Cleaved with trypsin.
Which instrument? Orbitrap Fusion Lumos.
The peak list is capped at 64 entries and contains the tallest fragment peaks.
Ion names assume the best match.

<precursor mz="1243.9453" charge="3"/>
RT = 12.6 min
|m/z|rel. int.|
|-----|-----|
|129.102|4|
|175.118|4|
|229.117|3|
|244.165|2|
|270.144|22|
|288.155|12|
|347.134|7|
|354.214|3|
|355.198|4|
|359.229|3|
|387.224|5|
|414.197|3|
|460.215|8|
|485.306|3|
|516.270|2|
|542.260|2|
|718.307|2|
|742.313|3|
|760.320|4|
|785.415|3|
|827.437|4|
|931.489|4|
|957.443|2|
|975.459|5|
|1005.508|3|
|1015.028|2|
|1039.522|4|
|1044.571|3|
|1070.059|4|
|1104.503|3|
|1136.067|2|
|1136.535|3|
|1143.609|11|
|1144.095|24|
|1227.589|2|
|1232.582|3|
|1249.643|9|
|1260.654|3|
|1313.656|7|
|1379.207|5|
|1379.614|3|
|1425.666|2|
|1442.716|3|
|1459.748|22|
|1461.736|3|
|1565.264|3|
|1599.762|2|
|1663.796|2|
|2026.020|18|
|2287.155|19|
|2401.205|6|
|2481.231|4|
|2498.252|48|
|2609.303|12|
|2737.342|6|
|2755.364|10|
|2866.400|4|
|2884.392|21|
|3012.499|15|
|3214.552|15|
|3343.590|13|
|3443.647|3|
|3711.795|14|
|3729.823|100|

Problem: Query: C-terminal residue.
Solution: Arginine, symbol R.

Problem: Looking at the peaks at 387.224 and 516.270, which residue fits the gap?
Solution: That is a gap of 129.046, so it matches glutamate (E) (residue mass 129.043).

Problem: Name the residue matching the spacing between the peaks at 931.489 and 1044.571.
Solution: Observed 113.082, residue mass 113.084, matched to leucine or isoleucine (L/I).

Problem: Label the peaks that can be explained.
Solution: 175.12 = y1, 931.49 = y8, 1044.57 = y9, 1260.65 = y11, 1459.75 = y14, 2026.02 = y19, 1070.06 = y20²⁺, 1143.61 = y21²⁺, 2401.21 = y22, 2498.25 = y23, 1249.64 = y23²⁺, 1313.66 = y24²⁺, 2755.36 = y25, 2884.39 = y26, 1442.72 = y26²⁺, 3012.50 = y27, 3343.59 = y30, 288.16 = b3, 387.22 = b4, 516.27 = b5, 975.46 = b9, 1104.50 = b10, 1232.58 = b11, 3214.55 = b30, 827.44 = y7-NH3, 2481.23 = y23-NH3, 2609.30 = y24-NH3, 2737.34 = y25-H2O, 2866.40 = y26-H2O, 1663.80 = y30-NH3²⁺, 270.14 = b3-H2O, 957.44 = b9-H2O, 359.23 = a4, 3729.82 = prec, 229.12 = int VE

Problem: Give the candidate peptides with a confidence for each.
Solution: SSLVESDKEEQPDFLPRPTDGAASELSSIQNLNR
P(correct): 99%